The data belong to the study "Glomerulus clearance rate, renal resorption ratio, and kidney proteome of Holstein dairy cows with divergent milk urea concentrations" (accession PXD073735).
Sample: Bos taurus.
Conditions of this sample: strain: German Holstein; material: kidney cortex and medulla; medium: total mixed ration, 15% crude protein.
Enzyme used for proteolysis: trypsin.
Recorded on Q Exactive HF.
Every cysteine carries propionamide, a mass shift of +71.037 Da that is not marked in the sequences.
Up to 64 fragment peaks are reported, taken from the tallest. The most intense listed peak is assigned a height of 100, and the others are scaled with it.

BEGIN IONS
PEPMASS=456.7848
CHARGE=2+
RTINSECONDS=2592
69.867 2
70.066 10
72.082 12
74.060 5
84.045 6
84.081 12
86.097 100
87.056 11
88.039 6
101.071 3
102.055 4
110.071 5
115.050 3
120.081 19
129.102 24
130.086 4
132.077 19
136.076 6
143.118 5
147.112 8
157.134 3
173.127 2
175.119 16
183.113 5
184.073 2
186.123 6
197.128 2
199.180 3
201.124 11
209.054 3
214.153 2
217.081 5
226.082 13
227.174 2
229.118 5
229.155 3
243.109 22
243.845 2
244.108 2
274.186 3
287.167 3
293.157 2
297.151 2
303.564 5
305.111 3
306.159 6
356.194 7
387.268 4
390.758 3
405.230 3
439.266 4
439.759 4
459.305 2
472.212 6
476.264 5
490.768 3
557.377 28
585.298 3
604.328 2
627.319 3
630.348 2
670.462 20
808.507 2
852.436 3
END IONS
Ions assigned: imm. V = 72.082, imm. Q-NH3 = 84.045, imm. L/I = 86.097, a1 = 87.056, imm. Q = 101.071, y1 = 175.119, b2-NH3 = 226.082, b2 = 243.109, y2 = 274.186, b3 = 356.194, y3 = 387.268, y5 = 557.377, y6 = 670.462
Suggested sequence: NQLVALVR
Chance of being right: 99%
Lower-ranked matches: none
PTMs: none; Intensity explained: 49%; Bond coverage: 5 of 7; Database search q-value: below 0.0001; Protein match: Vacuolar fusion protein MON1 homolog A (MON1A, Q17QV2); Protein positions: 327-334; Protein's organism: Bos taurus; Precursor neutral mass: 911.555 Da; Order not fixed by the main ion series: N1-Q2, V4-A5